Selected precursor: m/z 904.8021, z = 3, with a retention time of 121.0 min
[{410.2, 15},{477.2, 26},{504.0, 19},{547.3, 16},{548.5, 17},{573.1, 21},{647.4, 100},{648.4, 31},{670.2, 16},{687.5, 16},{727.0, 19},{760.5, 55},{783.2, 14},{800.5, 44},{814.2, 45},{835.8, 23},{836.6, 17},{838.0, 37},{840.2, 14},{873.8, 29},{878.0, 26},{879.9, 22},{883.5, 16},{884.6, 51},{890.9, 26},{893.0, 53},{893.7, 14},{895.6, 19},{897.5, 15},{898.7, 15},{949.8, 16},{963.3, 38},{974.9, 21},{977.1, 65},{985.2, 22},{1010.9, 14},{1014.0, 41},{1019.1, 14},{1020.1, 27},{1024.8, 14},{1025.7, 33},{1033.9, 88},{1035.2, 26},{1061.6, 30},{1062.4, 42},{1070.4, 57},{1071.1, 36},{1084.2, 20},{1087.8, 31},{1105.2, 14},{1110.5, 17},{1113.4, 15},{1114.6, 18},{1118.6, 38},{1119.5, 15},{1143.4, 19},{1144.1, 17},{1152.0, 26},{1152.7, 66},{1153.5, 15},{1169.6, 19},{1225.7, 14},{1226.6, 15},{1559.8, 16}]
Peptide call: SNAHYNLQNAFNLAEQHLGLTK(+229.16)
Conf.: 0.99
Molecular formula: C117[13C]4H187N34[15N]O36 | Explained intensity: 49% | Bonds covered: 15 of 21 | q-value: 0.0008 | From protein: Spectrin beta chain, non-erythrocytic 1 (SPTBN1, Q01082) | Species: Homo sapiens | Neutral mass: 2711.384 Da
Assignments: 477.2 = y2, 647.4 = y4, 760.5 = y5, 897.5 = y6, 1025.7 = y7, 1225.7 = y9, 727.0 = y11^2, 893.0 = y14^2, 1014.0 = y16^2, 1070.4 = y17^2, 1152.0 = y18^2, 814.2 = y19^3, 838.0 = y20^3, 410.2 = b4, 573.1 = b5, 1113.4 = b10, 977.1 = b17^2, 1033.9 = b18^2, 1062.4 = b19^2, 1118.6 = b20^2, 800.5 = b7 or y12^2, 648.4 = y4 13C

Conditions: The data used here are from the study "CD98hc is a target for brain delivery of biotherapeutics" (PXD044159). Taxonomy: Homo sapiens. For digestion, trypsin was used. Fragmentation by CID; spectra measured on Orbitrap Fusion. Low-resolution MS/MS; allow 0.5 m/z on fragment masses.